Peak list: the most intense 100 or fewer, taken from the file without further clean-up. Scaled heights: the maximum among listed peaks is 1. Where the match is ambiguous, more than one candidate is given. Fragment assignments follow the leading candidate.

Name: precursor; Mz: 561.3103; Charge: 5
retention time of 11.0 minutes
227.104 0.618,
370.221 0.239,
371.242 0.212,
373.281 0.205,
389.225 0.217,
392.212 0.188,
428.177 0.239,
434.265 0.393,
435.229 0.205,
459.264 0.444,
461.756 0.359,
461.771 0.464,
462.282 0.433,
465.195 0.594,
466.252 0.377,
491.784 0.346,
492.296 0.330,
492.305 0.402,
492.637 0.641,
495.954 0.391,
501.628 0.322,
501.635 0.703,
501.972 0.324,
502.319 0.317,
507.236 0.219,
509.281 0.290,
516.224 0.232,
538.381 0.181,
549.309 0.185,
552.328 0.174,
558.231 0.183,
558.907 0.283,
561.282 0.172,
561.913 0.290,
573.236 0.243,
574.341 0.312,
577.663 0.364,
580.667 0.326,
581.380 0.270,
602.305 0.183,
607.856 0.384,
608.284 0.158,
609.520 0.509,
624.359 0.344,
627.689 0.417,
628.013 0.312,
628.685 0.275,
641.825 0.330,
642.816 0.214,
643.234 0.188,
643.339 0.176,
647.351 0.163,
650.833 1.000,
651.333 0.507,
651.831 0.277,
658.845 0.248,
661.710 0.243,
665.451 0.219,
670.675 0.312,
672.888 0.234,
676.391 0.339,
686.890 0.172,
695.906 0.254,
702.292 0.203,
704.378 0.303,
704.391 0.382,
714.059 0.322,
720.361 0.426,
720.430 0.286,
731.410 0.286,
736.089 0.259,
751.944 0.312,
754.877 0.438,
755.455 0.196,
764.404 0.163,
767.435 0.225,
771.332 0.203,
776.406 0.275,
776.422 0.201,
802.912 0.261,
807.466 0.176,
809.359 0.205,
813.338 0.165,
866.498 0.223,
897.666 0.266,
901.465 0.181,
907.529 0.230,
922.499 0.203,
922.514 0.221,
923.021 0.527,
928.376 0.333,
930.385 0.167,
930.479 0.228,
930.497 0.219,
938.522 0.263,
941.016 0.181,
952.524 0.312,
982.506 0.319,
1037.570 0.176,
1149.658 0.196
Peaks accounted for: 373.28 = y3, 502.32 = y4, 930.50 = y7, 509.28 = y8++, 602.31 = y10++, 650.83 = y11++, 764.40 = y13++, 941.02 = y16++, 627.69 = y16+++, 647.35 = b6, 922.51 = b8, 461.76 = b8++, 574.34 = b10++, 751.94 = b13++, 501.64 = b13+++, 776.42 = y6-NH3, 641.83 = y11-H2O++, 776.41 = b7-H2O, 686.89 = b12-NH3++, 371.24 = int KKN, 516.22 = int SHQY, 558.23 = int HQYE, 581.38 = int PKKNI, 501.97 = b13+++ 13C, 651.33 = y11++ 13C, 651.83 = y11++ 13C2
Possible identities:
1. SRSSKTFKPKKNIPEGSHQYELLK - near certain
Modified residues: none | Formula: C125H204N36O37 | Share of listed intensity explained: 27% | Precursor neutral mass: 2801.515 Da | Order not shown by the fragments: S1-T6, F7-K8, P9-K10, N12-I13, E15-G16, H18-Y20, L22-K24

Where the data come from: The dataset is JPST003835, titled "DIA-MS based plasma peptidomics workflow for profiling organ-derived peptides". Species of origin: Mus musculus. Sample details: material: liver; extract: endogenous peptide extract. The peptides went into the measurement without being digested by a protease. Spectra from timsTOF HT.